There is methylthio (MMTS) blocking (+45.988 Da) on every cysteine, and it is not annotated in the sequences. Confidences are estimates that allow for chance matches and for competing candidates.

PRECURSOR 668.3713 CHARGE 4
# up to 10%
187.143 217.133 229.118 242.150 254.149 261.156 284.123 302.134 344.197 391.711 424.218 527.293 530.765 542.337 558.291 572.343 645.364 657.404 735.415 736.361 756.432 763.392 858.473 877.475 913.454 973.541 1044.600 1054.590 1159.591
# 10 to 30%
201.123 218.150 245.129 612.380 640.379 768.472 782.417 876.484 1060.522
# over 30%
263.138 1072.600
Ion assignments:
y2 +AK: 218.150
y7: 782.417
y7^2: 391.711
y8 +M: 913.454
y9 +F: 1060.522
y9^2: 530.765
y10 +V: 1159.591
b4: 527.293
b5 +L: 640.379
b6 +K: 768.472
b13^2: 756.432
y2-NH3: 201.123
a5: 612.380
int. PF-CO: 217.133
int. QL: 242.150
int. PF: 245.129
int. VDS-H2O: 284.123
int. VDS: 302.134
int. PFV: 344.197
int. PFVVD: 558.291
Best hit: LREQLKPFVVDSVVFMHNAIEAK
Confidence: very likely, 90%
Next best: none
PTMs: none | Calculated monoisotopic mass: 2669.4363 Da | Precursor error: +7.4 ppm | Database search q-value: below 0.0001 | Source protein: Adenylosuccinate synthetase (ADE12, P80210) | Organism: Saccharomyces cerevisiae | Observed mass: 2669.456 Da

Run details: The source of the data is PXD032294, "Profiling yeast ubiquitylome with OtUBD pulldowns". The sample was sourced from Saccharomyces cerevisiae. The sample: material: whole cell lysate, affinity pulldown eluate; medium: YPD; time: mid-exponential phase. Proteins were cut into peptides with trypsin. Spectra were acquired on Q Exactive.